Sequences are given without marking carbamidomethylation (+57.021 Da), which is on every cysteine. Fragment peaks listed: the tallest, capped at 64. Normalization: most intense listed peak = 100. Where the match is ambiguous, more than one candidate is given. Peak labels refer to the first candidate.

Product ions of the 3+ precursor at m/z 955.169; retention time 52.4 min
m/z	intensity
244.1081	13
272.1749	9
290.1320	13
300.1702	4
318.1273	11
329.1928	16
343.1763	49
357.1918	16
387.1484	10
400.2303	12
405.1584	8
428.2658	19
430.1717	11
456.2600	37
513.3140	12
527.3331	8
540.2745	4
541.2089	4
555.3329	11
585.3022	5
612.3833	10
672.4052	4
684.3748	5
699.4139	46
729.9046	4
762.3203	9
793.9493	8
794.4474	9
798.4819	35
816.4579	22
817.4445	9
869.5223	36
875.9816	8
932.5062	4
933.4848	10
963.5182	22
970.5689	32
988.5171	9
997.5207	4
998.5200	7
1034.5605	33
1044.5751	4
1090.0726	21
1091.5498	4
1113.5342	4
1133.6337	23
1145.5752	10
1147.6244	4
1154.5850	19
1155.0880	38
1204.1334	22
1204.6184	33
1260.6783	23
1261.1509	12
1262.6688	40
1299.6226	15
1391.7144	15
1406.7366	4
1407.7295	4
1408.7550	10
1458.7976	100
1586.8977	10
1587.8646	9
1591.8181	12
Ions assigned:
272.1749 → y2
329.1928 → y3
400.2303 → y4
513.3140 → y5
612.3833 → y6
699.4139 → y7
798.4819 → y8
869.5223 → y9
970.5689 → y10
1133.6337 → y11
1262.6688 → y12
1458.7976 → y14
729.9046 → y14(2+)
1586.8977 → y15
793.9493 → y15(2+)
1090.0726 → y19(2+)
1154.5850 → y20(2+)
1204.1334 → y21(2+)
1260.6783 → y22(2+)
343.1763 → b3
456.2600 → b4
555.3329 → b5
684.3748 → b6
998.5200 → b8
1113.5342 → b9
988.5171 → y18-17(2+)
1145.5752 → y20-18(2+)
428.2658 → a4
527.3331 → a5
244.1081 → int. GW
300.1702 → int. WL
357.1918 → int. GWL
430.1717 → int. WQD
794.4474 → y15(2+) M+1
1155.0880 → y20(2+) M+1
Best hit: VGWLVEWQDYKPVEYTAVSVLAGPR picked at isotope +1
Confidence: strong
Modifications: none | Molecular formula: C135H200N32O37 | Calculated mass: 2861.4752 Da | Intensity explained: 70% | Cleavages seen: 19 of 24 | Source protein: ADP-ribose pyrophosphatase, mitochondrial (NUDT9, Q9BW91) | Position in protein: 85-109 | Species: Homo sapiens | Measured neutral mass: 2862.485 Da (M+1 peak)

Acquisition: The sample comes from Homo sapiens. MS2 fragmentation method: HCD.